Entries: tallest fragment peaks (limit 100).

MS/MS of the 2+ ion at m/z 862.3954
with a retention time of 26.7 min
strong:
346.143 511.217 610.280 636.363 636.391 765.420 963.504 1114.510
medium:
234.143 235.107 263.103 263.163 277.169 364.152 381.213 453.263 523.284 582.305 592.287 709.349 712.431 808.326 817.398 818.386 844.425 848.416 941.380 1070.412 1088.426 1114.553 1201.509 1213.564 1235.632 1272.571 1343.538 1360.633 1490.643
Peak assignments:
  234.143 y2
  381.213 y3
  523.284 y5
  636.363 y6
  765.420 y7
  963.504 y9
  1114.510 y10
  1213.564 y11
  1360.633 y12
  263.103 b2
  364.152 b3
  511.217 b4
  610.280 b5
  1088.426 b9
  1201.509 b10
  1272.571 b11
  1490.643 b13
  346.143 b3-18
  592.287 b5-18
  941.380 b8-18
  1070.412 b9-18
  235.107 a2
Proposed peptide: DFTFVC[Trioxidation]PTEIAAFSK
Confidence in the match: 0.90
Mods: trioxidation on C6
Elemental formula: C78H114N16O26S
Theoretical neutral mass: 1722.7811 Da
Error: -2.8 ppm
Observed mass: 1722.776 Da
Order not shown by the fragments: D1-F2, P7-T8, S14-K15

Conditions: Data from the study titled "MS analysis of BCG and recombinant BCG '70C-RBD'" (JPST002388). Recorded for this sample: organism: Mycobacterium bovis BCG; medium: Sauton medium; extract: SDS-PAGE gel band, in-gel trypsin digest. Protease for the digest: trypsin. Analysis was carried out on TripleTOF 5600.